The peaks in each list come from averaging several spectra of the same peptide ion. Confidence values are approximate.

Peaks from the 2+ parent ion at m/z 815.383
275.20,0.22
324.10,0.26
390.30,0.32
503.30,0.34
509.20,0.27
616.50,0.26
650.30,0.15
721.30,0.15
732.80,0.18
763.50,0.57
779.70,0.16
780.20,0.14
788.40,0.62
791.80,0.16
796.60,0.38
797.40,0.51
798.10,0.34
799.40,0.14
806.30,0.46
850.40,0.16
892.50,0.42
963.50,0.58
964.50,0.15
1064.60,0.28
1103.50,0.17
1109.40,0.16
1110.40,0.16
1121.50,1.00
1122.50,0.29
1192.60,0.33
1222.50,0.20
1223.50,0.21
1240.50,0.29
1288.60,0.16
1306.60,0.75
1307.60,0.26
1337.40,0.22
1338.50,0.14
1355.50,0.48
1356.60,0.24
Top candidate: YC[+57.0215]NAGTAEFLLDQK [99%]
Modified residues: carbamidomethylation on C2
Calculated monoisotopic mass: 1628.7505 Da
Share of listed intensity explained: 74%
Explained peaks: 1121.50: y10; 1306.60: y12; 963.50: y8; 763.50: y6; 1355.50: b12; 806.30: precursor-H2O++; 892.50: y7; 503.30: y4; 1192.60: y11; 390.30: y3; 1122.50: y10 isotope; 1240.50: b11; 1064.60: y9; 509.20: b4; 324.10: b2; 1307.60: y12 isotope; 616.50: y5; 1356.60: b12 isotope; 275.20: y2; 1223.50: b11-NH3; 1222.50: b11-H2O; 1103.50: y10-H2O; 850.40: b8-NH3; 1109.40: b10-H2O; 1288.60: y12-H2O; 721.30: b7-NH3; 964.50: y8 isotope; 650.30: b6-NH3

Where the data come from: In terms of species, the sample is from Schizosaccharomyces pombe. These are CID spectra. The fragment scans are low resolution (about ±0.5 m/z).